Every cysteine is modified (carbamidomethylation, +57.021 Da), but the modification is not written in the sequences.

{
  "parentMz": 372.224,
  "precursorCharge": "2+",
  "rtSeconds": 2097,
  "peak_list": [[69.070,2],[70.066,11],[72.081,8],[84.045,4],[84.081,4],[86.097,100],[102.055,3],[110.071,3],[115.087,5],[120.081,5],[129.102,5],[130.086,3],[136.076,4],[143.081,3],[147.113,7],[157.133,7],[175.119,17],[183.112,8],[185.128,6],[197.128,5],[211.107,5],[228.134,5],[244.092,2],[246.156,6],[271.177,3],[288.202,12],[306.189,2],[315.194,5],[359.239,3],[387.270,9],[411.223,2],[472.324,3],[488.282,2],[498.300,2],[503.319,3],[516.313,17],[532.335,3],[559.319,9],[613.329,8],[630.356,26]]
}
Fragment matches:
y_1	175.119
y_2	246.156
y_4	488.282
y_5	559.319
y_6	630.356
b_2	185.128
y_6-NH3	613.329
a_2	157.133
int(AA-CO)	115.087
int(AA)	143.081
imm(E-H2O)	84.045
imm(L/I)	86.097
imm(E)	102.055
Peptide candidates:
#1 LAALEAR | 0.65
#2 IAALEAR | 0.30
Neutral mass: 742.433 Da

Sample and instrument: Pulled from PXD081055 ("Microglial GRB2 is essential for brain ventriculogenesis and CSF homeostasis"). The sample under study is from Mus musculus. Sample conditions: material: whole brain; genotype: wild type (Grb2 fl/fl control). Cleavage enzyme: trypsin. Mass spectrometer: Q Exactive Plus. Fragmentation method: HCD.